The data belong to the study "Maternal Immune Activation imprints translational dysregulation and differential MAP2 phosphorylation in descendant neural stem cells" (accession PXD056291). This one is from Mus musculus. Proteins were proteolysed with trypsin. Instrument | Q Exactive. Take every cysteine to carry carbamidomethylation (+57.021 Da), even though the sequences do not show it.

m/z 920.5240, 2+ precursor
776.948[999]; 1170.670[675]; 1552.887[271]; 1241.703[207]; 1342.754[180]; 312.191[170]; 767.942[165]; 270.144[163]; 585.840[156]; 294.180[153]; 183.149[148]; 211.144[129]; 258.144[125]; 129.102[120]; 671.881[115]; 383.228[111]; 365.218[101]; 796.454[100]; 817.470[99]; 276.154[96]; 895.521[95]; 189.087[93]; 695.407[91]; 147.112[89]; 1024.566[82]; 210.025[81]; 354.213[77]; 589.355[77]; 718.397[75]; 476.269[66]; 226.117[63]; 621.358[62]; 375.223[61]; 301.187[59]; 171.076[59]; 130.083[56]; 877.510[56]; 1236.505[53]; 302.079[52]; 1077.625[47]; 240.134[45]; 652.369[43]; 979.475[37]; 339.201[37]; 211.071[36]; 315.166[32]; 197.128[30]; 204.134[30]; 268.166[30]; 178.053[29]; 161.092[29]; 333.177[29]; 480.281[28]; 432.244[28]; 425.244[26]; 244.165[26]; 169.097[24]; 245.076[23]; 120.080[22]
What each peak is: 147.112 = y1 +K; 276.154 = y2 +E; 375.223 = y3 +V; 476.269 = y4 +T; 589.355 = y5 +L; 718.397 = y6 +E; 817.470 = y7 +V; 1170.670 = y10 +PQK; 585.840 = y10++; 1241.703 = y11 +A; 621.358 = y11++; 1342.754 = y12 +T; 671.881 = y12++; 1552.887 = y14 +PL; 776.948 = y14++; 189.087 = b2 +TS; 129.102 = y1-H2O; 258.144 = y2-H2O; 767.942 = y14-H2O++; 171.076 = b2-H2O; 270.144 = b3-H2O; 480.281 = b5-H2O; 652.369 = b7-H2O; 161.092 = a2; 169.097 = int. AP; 183.149 = int. PL-CO; 197.128 = int. VP; 211.144 = int. PL; 226.117 = int. PQ; 294.180 = int. PLT-H2O; 312.191 = int. PLT; 354.213 = int. PQK; 383.228 = int. PLTA; 695.407 = int. PQKVEL
Shortlist: {"TSVPLTAPQKVELTVEK": "99%"}
Modified residues: none
Molecular formula: C82H142N20O27
Theoretical neutral mass: 1839.0353 Da
Error: -1.0 ppm
Matched intensity: 81%
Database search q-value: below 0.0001
Protein match: Ganglioside GM2 activator (Gm2a, Q60648)
Position in protein: 72-88
Protein's organism: Mus musculus